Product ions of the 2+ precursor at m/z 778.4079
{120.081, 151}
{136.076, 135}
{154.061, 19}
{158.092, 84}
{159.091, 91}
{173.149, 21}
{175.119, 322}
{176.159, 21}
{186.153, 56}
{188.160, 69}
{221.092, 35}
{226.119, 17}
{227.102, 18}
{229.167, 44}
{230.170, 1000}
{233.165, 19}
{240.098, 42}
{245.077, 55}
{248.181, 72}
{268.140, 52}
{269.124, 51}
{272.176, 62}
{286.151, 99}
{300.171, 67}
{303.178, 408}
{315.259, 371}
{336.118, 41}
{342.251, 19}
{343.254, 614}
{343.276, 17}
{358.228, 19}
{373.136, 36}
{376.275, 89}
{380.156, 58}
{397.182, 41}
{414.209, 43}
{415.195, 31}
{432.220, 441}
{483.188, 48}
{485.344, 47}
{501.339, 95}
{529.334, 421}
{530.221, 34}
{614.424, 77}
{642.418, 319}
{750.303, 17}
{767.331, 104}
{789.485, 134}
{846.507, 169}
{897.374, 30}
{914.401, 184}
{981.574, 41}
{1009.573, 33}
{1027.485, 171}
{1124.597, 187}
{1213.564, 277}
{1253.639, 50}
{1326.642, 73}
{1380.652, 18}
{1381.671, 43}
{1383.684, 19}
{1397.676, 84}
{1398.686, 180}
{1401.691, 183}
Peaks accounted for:
m/z 230.170: whole tag
m/z 343.254: b1
m/z 432.220: y3
m/z 529.334: b2
m/z 303.178: y2
m/z 315.259: a1
m/z 175.119: y1
m/z 642.418: b3
m/z 1213.564: y9
m/z 1124.597: b7
m/z 914.401: y7
m/z 1027.485: y8
m/z 846.507: b5
m/z 120.081: imm. F
m/z 136.076: imm. Y
m/z 789.485: b4
m/z 767.331: y6
m/z 286.151: y2-NH3
m/z 501.339: a2
m/z 159.091: imm. W
m/z 158.092: y1-NH3
m/z 614.424: a3
m/z 300.171: internal WL
m/z 272.176: internal WL-CO
m/z 245.077: internal DE
m/z 1253.639: b8
m/z 483.188: internal FGYD
m/z 414.209: y3-H2O
m/z 336.118: internal GYD
m/z 981.574: a6
m/z 373.136: internal DEQ
m/z 221.092: internal GY
m/z 530.221: y4-NH3
m/z 1009.573: b6
m/z 415.195: y3-NH3
m/z 897.374: y7-NH3
m/z 750.303: y6-NH3
Candidate: (tmt)-LWLFGYDEQR
Probability: 0.99
Mods: a TMT 6/10/11-plex tag on the N-terminus; Molecular formula: C71[13C]4H107N16[15N]O19; Calculated monoisotopic mass: 1554.8034 Da; Precursor error: -1.4 ppm; Source protein: Ubiquitin-like-conjugating enzyme ATG3 (ATG3, Q9NT62); Protein positions: 215-224; Taxon: Homo sapiens; Neutral mass: 1554.801 Da

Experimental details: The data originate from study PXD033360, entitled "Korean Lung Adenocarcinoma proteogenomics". In terms of species, the sample is from Homo sapiens. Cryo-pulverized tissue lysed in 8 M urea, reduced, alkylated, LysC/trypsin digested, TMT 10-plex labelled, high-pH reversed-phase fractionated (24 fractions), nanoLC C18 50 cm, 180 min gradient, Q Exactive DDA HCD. Recorded for this sample: material: lung tissue; clinical group: never-smoker lung adenocarcinoma without EGFR or ALK alteration; extract: tryptic peptides, high-pH reversed-phase fraction, global proteome; fraction: 2. Enzymatic digestion was performed using trypsin. MS instrument: Q Exactive | fragmentation: HCD.